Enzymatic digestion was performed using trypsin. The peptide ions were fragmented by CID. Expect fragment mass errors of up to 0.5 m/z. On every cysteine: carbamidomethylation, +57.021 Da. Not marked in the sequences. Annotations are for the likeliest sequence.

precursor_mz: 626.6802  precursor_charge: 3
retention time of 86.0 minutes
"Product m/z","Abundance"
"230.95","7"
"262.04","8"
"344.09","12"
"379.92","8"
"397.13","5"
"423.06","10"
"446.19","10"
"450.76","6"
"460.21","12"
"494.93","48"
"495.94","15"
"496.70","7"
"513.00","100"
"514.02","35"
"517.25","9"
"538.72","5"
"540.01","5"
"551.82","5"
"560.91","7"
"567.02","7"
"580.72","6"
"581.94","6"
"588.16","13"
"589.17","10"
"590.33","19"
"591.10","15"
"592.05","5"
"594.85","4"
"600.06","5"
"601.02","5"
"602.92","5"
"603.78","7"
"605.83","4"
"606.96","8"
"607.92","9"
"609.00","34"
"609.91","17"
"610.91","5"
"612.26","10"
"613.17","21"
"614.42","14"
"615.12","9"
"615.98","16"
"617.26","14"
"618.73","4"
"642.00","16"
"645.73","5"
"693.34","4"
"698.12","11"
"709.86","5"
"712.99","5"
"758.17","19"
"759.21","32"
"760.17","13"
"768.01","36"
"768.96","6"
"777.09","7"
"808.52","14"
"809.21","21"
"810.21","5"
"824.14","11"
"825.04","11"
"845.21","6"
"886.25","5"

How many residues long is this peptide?
17 residues.

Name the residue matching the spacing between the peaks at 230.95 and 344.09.
The separation is 113.14, consistent with leucine or isoleucine (L/I) at residue mass 113.08.

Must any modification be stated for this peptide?
No, none.

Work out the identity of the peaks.
262.04	y2
460.21	y4
588.16	y5
758.17	y7
886.25	y8
517.25	y9^2
768.01	y14^2
824.14	y15^2
230.95	b2
344.09	b3
698.12	b7
845.21	b8
645.73	b12^2
709.86	b13^2
759.21	b14^2
809.21	b15^2
423.06	b8^2 or b4-H2O

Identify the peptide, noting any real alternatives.
* MVIPVGTFFQGLQVVDK (confidence 99%)

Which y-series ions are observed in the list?
y2, y4, y5, y7, y8, y9, y14 and y15.

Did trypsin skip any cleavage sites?
None present.

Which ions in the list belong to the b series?
b2, b3, b7, b8, b12, b13, b14 and b15.

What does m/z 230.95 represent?
The peak at m/z 230.95 comes from b2, that is, the first 2 residues (MV), charge 1+.